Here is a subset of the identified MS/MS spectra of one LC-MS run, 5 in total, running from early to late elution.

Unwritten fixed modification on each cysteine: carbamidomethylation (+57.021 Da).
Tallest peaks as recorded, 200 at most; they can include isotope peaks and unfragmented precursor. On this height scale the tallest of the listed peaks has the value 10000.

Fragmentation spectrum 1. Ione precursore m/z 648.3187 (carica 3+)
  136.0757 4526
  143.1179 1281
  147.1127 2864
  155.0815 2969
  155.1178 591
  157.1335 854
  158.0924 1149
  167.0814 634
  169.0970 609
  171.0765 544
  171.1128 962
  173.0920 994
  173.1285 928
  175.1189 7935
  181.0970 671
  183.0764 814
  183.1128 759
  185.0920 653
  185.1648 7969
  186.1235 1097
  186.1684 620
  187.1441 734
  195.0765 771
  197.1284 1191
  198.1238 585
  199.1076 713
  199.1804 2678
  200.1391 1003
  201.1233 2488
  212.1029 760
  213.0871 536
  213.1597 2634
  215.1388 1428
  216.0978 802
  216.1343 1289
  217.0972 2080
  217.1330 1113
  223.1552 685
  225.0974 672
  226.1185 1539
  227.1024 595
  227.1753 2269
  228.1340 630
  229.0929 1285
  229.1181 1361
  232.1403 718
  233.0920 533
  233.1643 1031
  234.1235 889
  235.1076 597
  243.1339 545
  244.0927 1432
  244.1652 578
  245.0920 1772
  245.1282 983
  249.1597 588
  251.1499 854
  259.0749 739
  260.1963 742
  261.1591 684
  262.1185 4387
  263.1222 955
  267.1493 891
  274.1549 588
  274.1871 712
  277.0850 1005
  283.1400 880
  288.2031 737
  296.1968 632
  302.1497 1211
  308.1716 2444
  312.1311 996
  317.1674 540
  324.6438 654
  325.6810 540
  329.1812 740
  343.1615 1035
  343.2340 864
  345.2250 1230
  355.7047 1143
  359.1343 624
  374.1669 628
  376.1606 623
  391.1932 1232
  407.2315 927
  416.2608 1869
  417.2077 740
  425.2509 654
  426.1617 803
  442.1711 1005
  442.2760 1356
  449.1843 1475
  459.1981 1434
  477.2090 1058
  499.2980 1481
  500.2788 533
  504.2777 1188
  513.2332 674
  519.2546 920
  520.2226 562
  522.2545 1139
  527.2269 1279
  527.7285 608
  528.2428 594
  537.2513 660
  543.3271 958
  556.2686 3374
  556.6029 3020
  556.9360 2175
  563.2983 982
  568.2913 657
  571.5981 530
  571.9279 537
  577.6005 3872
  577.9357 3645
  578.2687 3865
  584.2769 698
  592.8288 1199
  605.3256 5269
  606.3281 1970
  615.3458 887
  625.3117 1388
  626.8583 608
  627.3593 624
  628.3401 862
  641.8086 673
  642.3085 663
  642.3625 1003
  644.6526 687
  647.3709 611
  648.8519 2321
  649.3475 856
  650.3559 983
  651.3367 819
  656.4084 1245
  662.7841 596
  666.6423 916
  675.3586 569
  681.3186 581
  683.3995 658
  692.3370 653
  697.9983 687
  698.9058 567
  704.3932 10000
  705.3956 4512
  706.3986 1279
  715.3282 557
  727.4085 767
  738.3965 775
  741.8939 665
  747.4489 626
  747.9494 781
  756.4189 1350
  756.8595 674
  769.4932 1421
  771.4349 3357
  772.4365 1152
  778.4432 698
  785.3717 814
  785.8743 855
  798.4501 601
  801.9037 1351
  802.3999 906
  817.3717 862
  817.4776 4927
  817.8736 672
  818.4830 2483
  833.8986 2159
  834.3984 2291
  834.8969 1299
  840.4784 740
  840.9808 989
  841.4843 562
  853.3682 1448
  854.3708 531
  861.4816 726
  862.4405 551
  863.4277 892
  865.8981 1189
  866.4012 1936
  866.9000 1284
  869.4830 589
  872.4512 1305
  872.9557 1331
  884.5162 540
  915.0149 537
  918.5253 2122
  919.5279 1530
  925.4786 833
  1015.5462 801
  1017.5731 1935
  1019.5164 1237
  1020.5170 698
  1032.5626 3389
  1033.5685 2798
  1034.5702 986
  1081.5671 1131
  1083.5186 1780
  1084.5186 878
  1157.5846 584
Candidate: VIPGFM[+15.9949]AQGGGFDKDM[+15.9949]LK
Assignment confidence: 90%
Modified residues: oxidation on M6 and oxidation on M16
Theoretical neutral mass: 1941.9329 Da
Backbone bonds with an ion: 10 of 17
Source protein: Peptidyl-prolyl cis-trans isomerase (rotA, B6EIB9)
Protein positions: 67-84
What each peak is: 147.11 [y1], 260.20 [y2], 407.23 [y3], 522.25 [y4], 650.36 [y5], 325.68 [y5++], 1083.52 [y10], 641.81 [y12++], 715.33 [y13++], 817.37 [y15++], 865.90 [y16++], 577.60 [y16+++], 213.16 [b2], 343.23 [y3-CH4SO], 317.17 [y5-NH3++], 1019.52 [y10-CH4SO], 785.37 [y15-CH4SO++], 833.90 [y16-CH4SO++], 185.16 [a2], 186.17 [a2 isotope], 577.94 [y16+++ isotope], 578.27 [y16+++ 2nd isotope], 642.31 [y12++ isotope], 785.87 [y15-CH4SO++ isotope], 817.87 [y15++ isotope], 834.40 [y16-CH4SO++ isotope], 834.90 [y16-CH4SO++ 2nd isotope], 866.40 [y16++ isotope], 866.90 [y16++ 2nd isotope], 1020.52 [y10-CH4SO isotope], 1084.52 [y10 isotope]

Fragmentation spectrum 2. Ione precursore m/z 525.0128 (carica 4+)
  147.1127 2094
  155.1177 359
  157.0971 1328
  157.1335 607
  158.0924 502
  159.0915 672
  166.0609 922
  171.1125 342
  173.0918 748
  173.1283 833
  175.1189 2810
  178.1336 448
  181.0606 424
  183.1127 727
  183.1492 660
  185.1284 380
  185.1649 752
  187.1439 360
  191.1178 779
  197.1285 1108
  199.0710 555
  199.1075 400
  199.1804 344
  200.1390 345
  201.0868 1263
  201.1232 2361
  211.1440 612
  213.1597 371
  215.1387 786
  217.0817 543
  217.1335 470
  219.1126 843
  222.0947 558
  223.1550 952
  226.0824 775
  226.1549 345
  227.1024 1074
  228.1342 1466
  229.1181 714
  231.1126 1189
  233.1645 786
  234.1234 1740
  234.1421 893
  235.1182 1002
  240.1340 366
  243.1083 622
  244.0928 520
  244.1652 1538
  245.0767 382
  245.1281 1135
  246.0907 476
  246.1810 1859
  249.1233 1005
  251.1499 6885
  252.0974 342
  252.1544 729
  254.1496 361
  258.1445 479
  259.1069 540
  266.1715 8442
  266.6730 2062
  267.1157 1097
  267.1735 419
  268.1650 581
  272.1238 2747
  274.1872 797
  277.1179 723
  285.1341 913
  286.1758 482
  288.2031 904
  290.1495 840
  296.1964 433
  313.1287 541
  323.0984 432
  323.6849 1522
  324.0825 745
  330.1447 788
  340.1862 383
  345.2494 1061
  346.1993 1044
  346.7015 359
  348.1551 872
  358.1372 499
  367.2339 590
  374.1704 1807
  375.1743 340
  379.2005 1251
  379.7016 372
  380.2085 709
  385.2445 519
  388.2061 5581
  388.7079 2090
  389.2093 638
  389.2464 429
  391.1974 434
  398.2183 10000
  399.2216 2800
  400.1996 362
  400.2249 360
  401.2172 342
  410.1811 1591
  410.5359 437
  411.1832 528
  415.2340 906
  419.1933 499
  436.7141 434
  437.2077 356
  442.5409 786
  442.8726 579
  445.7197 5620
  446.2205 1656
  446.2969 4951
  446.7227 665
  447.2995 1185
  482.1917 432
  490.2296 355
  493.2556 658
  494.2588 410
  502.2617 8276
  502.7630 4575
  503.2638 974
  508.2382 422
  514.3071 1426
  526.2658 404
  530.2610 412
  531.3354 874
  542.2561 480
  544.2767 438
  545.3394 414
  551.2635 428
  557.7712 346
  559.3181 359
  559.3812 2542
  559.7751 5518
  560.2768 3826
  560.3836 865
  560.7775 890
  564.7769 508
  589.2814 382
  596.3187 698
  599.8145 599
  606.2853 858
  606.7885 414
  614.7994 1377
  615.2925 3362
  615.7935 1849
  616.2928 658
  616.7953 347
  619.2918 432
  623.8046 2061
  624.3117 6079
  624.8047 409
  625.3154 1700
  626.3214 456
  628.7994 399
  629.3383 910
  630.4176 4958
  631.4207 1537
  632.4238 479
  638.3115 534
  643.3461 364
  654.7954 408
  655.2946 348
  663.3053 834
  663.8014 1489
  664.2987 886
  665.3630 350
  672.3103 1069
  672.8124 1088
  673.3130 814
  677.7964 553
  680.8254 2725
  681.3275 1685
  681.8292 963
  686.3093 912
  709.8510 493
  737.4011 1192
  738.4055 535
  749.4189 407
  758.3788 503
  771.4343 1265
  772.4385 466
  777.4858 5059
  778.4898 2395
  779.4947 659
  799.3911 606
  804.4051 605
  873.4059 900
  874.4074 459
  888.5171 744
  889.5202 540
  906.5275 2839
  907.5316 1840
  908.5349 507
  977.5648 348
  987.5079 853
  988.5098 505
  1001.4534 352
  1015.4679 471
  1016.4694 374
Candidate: LHFPEINQDLDEDSRLR
Assignment confidence: 99%
Modified residues: none
Theoretical neutral mass: 2096.0287 Da
Backbone bonds with an ion: 13 of 16
Source protein: Anthranilate synthase component 1 (trpE, B6EJA7)
Protein positions: 124-140
What each peak is: 175.12 [y1], 288.20 [y2], 531.34 [y4], 266.17 [y4++], 323.68 [y5++], 388.21 [y6++], 445.72 [y7++], 502.26 [y8++], 559.78 [y9++], 623.80 [y10++], 680.83 [y11++], 251.15 [b2], 398.22 [b3], 624.31 [b5], 737.40 [b6], 158.09 [y1-NH3], 514.31 [y4-NH3], 629.34 [y5-NH3], 758.38 [y6-NH3], 379.20 [y6-H2O++], 873.41 [y7-NH3], 436.71 [y7-H2O++], 437.21 [y7-NH3++], 493.26 [y8-H2O++], 551.26 [y9-NH3++], 614.80 [y10-H2O++], 615.29 [y10-NH3++], 672.31 [y11-NH3++], 380.21 [b3-H2O], 223.16 [a2], 596.32 [a5], 199.11 [internal-PE-CO], 200.14 [internal-IN-CO], 201.12 [internal-DL-CO], 217.08 [internal-DE-CO], 217.13 [internal-FP-CO], 227.10 [internal-PE], 228.13 [internal-IN], 229.12 [internal-DL], 243.11 [internal-NQ], 244.09 [internal-QD], 245.08 [internal-DE], 245.13 [internal-FP], 285.13 [internal-HF], 340.19 [internal-PEI], 358.14 [internal-NQD], 374.17 [internal-FPE], 252.15 [b2 isotope], 266.67 [y4++ isotope], 267.17 [y4++ 2nd isotope], 375.17 [internal-FPE isotope], 379.70 [y6-H2O++ isotope], 388.71 [y6++ isotope], 389.21 [y6++ 2nd isotope], 399.22 [b3 isotope], 400.22 [b3 2nd isotope], 446.22 [y7++ isotope], 446.72 [y7++ 2nd isotope], 502.76 [y8++ isotope], 503.26 [y8++ 2nd isotope], 560.28 [y9++ isotope], 560.78 [y9++ 2nd isotope], 615.79 [y10-NH3++ isotope], 616.29 [y10-NH3++ 2nd isotope], 616.80 [y10-NH3++ 3rd isotope], 625.32 [b5 isotope], 626.32 [b5 2nd isotope], 672.81 [y11-NH3++ isotope], 673.31 [y11-NH3++ 2nd isotope], 681.33 [y11++ isotope], 681.83 [y11++ 2nd isotope], 738.41 [b6 isotope], 874.41 [y7-NH3 isotope]
Probable co-eluting peptide: AAEFAITVVK [z=2] - 147.11 [y1], 246.18 [y2], 272.12 [b3], 345.25 [y3], 419.19 [b4], 446.30 [y4], 490.23 [b5], 559.38 [y5], 630.42 [y6], 777.49 [y7], 906.53 [y8], 977.56 [y9]

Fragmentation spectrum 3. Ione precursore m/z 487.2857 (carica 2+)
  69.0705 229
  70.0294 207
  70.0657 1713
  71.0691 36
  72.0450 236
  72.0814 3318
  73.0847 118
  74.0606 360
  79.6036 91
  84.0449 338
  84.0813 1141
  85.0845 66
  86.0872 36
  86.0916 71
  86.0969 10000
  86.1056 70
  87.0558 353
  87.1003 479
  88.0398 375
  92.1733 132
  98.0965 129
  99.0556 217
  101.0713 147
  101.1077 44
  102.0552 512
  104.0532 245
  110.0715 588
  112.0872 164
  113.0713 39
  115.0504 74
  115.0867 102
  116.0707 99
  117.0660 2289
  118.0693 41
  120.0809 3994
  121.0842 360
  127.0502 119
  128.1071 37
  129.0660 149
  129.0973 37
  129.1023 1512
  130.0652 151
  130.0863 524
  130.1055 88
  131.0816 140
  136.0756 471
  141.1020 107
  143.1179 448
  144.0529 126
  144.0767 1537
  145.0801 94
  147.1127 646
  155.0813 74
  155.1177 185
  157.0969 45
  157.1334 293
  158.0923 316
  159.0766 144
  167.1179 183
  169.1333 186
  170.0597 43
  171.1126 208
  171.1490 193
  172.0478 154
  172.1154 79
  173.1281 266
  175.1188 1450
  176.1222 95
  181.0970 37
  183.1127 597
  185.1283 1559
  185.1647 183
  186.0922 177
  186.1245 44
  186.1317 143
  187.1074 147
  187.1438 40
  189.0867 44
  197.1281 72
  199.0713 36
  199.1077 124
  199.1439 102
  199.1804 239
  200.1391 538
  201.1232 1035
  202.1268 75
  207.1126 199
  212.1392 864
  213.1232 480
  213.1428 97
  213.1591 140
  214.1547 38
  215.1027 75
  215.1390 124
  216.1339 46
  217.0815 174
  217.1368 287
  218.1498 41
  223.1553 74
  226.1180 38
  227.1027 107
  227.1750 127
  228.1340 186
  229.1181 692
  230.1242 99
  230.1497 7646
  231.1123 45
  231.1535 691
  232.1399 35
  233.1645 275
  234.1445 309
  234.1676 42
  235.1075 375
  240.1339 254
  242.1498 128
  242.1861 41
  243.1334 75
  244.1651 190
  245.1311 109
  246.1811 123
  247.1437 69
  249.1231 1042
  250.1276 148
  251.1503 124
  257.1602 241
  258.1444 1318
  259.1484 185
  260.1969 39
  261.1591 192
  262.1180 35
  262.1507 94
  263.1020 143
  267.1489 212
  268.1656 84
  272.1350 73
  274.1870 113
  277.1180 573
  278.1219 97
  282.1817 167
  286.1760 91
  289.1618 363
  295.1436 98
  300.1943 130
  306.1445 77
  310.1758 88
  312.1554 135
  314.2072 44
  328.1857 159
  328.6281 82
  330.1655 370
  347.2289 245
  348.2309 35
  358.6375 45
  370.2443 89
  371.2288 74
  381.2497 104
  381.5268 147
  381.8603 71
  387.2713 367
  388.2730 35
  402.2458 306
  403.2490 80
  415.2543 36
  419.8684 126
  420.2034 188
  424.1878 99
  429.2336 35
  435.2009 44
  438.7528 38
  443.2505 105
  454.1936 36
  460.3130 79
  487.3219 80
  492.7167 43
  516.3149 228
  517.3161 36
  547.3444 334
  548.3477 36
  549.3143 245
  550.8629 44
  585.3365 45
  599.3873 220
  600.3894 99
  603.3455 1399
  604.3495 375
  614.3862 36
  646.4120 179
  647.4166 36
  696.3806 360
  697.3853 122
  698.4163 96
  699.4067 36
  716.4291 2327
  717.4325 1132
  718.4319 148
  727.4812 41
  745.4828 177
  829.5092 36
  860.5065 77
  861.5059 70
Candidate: ASVLAEKQK
Assignment confidence: 90%
Modified residues: none
Theoretical neutral mass: 972.5604 Da
Backbone bonds with an ion: 5 of 8
Source protein: Binding-protein-dependent transport system,inner membrane component (VSAL_I0097, B6EP56)
Protein positions: 193-201
What each peak is: 147.11 [y1], 603.35 [y5], 716.43 [y6], 159.08 [b2], 258.14 [b3], 371.23 [b4], 699.41 [b7], 129.10 [y1-H2O], 130.09 [y1-NH3], 257.16 [y2-H2O], 585.34 [y5-H2O], 698.42 [y6-H2O], 443.25 [y8-NH3++], 240.13 [b3-H2O], 131.08 [a2], 230.15 [a3], 157.13 [internal-LA-CO], 185.13 [internal-LA], 185.16 [internal-VL-CO], 187.11 [internal-SV], 213.16 [internal-VL], 72.08 [imm(V)], 84.04 [imm(E-H2O)], 84.08 [imm(K-NH3)], 86.10 [imm(L/I)], 101.07 [imm(Q)], 101.11 [imm(K)], 102.06 [imm(E)], 73.08 [imm(V) isotope], 85.08 [imm(K-NH3) isotope], 87.10 [imm(L/I) isotope], 130.11 [y1-H2O isotope], 231.15 [a3 isotope], 259.15 [b3 isotope], 604.35 [y5 isotope], 717.43 [y6 isotope], 718.43 [y6 2nd isotope]
Probable co-eluting peptide: LDVVSILSK [z=2] - 229.12 [b2], 234.14 [y2], 328.19 [b3], 347.23 [y3], 460.31 [y4], 547.34 [y5], 646.41 [y6], 745.48 [y7], 860.51 [y8]

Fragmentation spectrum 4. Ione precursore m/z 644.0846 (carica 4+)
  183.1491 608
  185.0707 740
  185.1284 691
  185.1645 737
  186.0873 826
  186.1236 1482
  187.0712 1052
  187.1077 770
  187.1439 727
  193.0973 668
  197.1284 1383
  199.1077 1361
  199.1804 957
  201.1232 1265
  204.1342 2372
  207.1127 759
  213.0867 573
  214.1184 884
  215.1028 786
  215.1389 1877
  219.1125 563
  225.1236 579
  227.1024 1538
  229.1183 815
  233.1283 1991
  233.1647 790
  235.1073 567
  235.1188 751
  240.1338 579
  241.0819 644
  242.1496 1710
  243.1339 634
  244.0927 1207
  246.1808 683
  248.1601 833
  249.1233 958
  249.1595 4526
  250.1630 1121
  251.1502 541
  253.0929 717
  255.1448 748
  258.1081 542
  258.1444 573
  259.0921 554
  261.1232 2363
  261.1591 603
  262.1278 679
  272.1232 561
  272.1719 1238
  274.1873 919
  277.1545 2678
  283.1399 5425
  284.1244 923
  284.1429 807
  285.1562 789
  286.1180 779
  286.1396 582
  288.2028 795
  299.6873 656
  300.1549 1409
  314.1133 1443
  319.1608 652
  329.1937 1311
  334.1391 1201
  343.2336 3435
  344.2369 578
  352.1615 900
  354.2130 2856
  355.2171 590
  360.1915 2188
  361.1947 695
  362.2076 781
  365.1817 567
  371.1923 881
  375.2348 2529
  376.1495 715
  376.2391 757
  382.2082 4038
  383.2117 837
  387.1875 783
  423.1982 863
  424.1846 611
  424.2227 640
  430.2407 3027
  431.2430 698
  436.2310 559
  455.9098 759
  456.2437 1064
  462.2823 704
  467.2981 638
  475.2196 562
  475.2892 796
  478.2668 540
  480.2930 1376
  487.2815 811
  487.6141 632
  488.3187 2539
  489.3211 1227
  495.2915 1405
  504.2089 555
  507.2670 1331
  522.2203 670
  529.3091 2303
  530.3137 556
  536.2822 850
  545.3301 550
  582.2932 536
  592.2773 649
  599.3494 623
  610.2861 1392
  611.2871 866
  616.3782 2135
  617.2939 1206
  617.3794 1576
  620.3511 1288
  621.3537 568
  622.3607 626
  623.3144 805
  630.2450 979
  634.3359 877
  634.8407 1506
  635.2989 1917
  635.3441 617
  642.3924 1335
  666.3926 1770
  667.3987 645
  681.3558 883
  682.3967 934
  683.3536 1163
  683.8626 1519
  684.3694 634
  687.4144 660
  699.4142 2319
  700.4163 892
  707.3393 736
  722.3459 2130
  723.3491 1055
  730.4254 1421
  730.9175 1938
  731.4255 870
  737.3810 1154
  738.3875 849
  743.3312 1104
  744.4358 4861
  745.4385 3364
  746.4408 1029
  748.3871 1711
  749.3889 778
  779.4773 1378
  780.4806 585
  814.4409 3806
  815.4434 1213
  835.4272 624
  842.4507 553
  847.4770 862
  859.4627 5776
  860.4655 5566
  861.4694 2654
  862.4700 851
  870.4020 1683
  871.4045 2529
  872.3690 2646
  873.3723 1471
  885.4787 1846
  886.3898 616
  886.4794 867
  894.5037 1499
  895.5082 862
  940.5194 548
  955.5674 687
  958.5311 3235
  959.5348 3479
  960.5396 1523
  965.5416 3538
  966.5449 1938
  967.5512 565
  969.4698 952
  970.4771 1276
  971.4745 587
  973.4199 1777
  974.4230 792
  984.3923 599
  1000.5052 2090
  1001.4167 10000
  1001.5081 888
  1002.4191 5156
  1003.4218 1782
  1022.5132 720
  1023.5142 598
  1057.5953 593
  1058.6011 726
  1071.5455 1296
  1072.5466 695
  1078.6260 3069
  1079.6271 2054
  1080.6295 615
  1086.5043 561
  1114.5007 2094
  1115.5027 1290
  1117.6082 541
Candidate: DNERDLEEIPANVIADLSVHPVK
Assignment confidence: 99%
Modified residues: none
Theoretical neutral mass: 2572.3133 Da
Backbone bonds with an ion: 13 of 22
Source protein: Lon protease (lon, B6EHK6)
Protein positions: 738-760
What each peak is: 246.18 [y2], 343.23 [y3], 480.29 [y4], 666.39 [y6], 779.48 [y7], 894.50 [y8], 965.54 [y9], 1078.63 [y10], 487.28 [y14+++], 630.25 [b5], 743.33 [b6], 872.37 [b7], 1001.42 [b8], 1114.50 [b9], 462.28 [y4-H2O], 984.39 [b8-NH3], 973.42 [a8], 1086.50 [a9], 344.24 [y3 isotope], 487.61 [y14+++ isotope], 667.40 [y6 isotope], 780.48 [y7 isotope], 873.37 [b7 isotope], 895.51 [y8 isotope], 966.54 [y9 isotope], 967.55 [y9 2nd isotope], 974.42 [a8 isotope], 1002.42 [b8 isotope], 1003.42 [b8 2nd isotope], 1079.63 [y10 isotope], 1080.63 [y10 2nd isotope], 1115.50 [b9 isotope]
Probable co-eluting peptide: DHVALGELADGLDFASAVK [z=3] - 253.09 [b2], 352.16 [b3], 423.20 [b4], 475.29 [y5], 536.28 [b5], 722.35 [b7], 737.38 [y7], 835.43 [b8], 1022.51 [y10]

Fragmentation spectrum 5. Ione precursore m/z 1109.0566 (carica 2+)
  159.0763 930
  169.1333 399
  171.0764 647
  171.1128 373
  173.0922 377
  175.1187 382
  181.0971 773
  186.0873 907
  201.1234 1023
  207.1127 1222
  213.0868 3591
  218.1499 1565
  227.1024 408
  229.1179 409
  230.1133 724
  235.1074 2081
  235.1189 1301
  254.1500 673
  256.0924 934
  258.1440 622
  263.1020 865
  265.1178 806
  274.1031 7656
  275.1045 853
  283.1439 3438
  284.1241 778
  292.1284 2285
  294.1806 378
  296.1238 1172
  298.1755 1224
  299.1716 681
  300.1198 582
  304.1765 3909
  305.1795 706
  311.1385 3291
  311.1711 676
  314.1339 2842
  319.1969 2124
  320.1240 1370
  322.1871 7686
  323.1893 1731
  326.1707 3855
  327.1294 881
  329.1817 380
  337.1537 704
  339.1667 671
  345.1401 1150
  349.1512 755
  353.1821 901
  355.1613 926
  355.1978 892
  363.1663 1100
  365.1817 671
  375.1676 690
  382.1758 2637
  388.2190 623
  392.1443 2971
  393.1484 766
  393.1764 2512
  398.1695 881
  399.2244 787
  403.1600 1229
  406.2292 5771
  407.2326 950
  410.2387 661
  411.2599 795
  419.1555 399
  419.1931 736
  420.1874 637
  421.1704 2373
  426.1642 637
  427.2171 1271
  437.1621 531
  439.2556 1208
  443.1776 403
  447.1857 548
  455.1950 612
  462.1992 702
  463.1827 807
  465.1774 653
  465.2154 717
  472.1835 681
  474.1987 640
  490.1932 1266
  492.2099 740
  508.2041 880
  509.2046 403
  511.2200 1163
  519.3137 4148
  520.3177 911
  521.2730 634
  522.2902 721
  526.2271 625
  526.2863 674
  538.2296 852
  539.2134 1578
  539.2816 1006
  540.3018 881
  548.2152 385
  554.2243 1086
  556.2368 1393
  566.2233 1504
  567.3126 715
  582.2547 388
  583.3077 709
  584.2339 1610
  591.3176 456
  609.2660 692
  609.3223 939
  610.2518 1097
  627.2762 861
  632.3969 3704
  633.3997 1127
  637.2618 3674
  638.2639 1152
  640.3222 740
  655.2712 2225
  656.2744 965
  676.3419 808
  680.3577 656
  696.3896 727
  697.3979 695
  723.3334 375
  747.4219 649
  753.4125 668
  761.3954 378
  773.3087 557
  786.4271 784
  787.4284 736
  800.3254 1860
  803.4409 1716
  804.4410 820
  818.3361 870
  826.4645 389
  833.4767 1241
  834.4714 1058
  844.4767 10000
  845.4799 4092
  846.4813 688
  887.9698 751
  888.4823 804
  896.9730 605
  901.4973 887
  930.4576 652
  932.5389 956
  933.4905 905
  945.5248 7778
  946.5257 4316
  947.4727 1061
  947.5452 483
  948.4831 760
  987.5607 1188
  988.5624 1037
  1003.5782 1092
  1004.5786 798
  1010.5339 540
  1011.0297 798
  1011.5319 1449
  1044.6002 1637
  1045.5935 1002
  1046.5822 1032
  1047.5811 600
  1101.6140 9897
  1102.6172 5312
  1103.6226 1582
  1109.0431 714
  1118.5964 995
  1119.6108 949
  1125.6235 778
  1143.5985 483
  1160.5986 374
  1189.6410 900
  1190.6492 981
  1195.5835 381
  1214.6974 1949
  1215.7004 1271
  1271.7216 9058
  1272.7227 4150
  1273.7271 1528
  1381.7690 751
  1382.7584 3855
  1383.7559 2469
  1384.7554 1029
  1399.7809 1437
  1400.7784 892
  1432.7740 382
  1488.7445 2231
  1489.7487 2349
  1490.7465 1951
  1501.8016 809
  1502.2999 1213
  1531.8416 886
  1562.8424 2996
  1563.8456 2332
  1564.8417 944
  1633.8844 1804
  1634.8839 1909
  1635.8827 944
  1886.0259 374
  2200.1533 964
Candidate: TGDFYAYQGLGVTPDILSTAK
Assignment confidence: 99%
Modified residues: none
Theoretical neutral mass: 2216.1001 Da
Backbone bonds with an ion: 18 of 20
Source protein: Acetylornithine aminotransferase (aruC, B6EML3)
Protein positions: 234-254
What each peak is: 218.15 [y2], 319.20 [y3], 406.23 [y4], 519.31 [y5], 632.40 [y6], 747.42 [y7], 844.48 [y8], 945.52 [y9], 1044.60 [y10], 1101.61 [y11], 1214.70 [y12], 1271.72 [y13], 1399.78 [y14], 1562.84 [y15], 1633.88 [y16], 159.08 [b2], 274.10 [b3], 421.17 [b4], 584.23 [b5], 655.27 [b6], 818.34 [b7], 201.12 [y2-NH3], 388.22 [y4-H2O], 826.46 [y8-H2O], 1381.77 [y14-H2O], 1382.76 [y14-NH3], 256.09 [b3-H2O], 403.16 [b4-H2O], 566.22 [b5-H2O], 637.26 [b6-H2O], 800.33 [b7-H2O], 393.18 [a4], 556.24 [a5], 627.28 [a6], 171.11 [internal-GL], 173.09 [internal-TA], 186.09 [internal-QG], 207.11 [internal-YA-CO], 213.09 [internal-PD], 229.12 [internal-DI], 235.11 [internal-YA], 258.14 [internal-GVT], 263.10 [internal-DF], 283.14 [internal-FY-CO], 292.13 [internal-YQ], 296.12 [internal-TPD-H2O], 298.18 [internal-VTP], 299.17 [internal-QGL], 311.14 [internal-FY], 314.13 [internal-TPD], 320.12 [internal-GDF], 326.17 [internal-PDI], 349.15 [internal-YQG], 355.20 [internal-GVTP], 363.17 [internal-AYQ], 382.18 [internal-FYA], 398.17 [internal-YAY], 420.19 [internal-AYQG], 426.16 [internal-DFY], 427.22 [internal-TPDI], 439.26 [internal-PDIL], 526.23 [internal-YAYQ], 526.29 [internal-PDILS], 275.10 [b3 isotope], 407.23 [y4 isotope], 520.32 [y5 isotope], 633.40 [y6 isotope], 638.26 [b6-H2O isotope], 656.27 [b6 isotope], 845.48 [y8 isotope], 846.48 [y8 2nd isotope], 946.53 [y9 isotope], 1102.62 [y11 isotope], 1103.62 [y11 2nd isotope], 1215.70 [y12 isotope], 1272.72 [y13 isotope], 1273.73 [y13 2nd isotope], 1383.76 [y14-NH3 isotope], 1384.76 [y14-NH3 2nd isotope], 1400.78 [y14 isotope], 1563.85 [y15 isotope], 1564.84 [y15 2nd isotope], 1634.88 [y16 isotope], 1635.88 [y16 2nd isotope]

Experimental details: organism=Aliivibrio salmonicida LFI1238. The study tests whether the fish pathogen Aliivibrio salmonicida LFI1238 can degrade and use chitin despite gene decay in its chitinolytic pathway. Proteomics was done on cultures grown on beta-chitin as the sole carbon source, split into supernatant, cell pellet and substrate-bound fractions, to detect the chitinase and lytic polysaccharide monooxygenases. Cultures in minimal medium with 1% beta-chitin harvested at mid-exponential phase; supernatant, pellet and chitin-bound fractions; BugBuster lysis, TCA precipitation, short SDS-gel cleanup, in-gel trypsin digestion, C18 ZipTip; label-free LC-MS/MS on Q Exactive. Protein digestion was performed with trypsin. Acquired on Q Exactive with HCD.